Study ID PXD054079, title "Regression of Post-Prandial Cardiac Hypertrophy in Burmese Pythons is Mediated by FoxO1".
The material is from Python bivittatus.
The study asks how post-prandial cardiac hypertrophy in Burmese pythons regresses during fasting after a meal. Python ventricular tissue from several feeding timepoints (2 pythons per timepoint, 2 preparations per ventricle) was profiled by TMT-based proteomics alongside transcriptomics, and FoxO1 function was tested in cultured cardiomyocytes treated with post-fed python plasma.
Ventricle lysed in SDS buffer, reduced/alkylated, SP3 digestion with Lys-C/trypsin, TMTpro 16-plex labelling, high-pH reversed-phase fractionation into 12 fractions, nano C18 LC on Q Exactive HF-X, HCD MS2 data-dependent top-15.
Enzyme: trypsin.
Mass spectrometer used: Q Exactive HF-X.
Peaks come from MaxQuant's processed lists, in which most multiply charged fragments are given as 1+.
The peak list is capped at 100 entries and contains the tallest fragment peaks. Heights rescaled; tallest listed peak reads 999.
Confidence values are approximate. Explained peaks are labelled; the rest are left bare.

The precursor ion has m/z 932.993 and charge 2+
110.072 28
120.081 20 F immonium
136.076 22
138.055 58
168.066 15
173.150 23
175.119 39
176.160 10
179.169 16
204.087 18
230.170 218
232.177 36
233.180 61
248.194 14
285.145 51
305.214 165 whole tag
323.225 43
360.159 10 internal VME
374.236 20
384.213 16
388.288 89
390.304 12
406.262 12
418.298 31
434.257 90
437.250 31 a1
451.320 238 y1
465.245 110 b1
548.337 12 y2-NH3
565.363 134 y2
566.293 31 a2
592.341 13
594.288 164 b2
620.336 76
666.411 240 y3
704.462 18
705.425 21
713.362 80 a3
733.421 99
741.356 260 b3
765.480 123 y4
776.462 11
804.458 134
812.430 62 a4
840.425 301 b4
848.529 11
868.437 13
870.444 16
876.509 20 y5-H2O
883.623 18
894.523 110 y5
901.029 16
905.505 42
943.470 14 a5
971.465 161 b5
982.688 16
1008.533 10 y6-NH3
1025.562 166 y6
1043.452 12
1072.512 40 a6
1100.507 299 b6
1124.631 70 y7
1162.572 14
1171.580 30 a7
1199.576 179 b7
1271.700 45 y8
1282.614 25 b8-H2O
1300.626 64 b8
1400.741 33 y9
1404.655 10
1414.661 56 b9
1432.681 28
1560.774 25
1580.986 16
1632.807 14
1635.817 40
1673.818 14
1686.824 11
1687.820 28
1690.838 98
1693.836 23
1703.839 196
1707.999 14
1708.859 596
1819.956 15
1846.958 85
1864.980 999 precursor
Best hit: (tmtpro)-C(cam)EFVMEVTNK(tmtpro) [99%]
Mods: a TMTpro tag on the N-terminus, carbamidomethylation on C1 and a TMTpro tag on K10
Calculated monoisotopic mass: 1863.9720 Da
Share of listed intensity explained: 62%
Bonds covered: 9 of 9
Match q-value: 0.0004
Protein match: UTP--glucose-1-phosphate uridylyltransferase (UGP2, A0A9F5J0M0)
Protein positions: 304-313
Observed mass: 1863.971 Da
Stretches of unproven order: none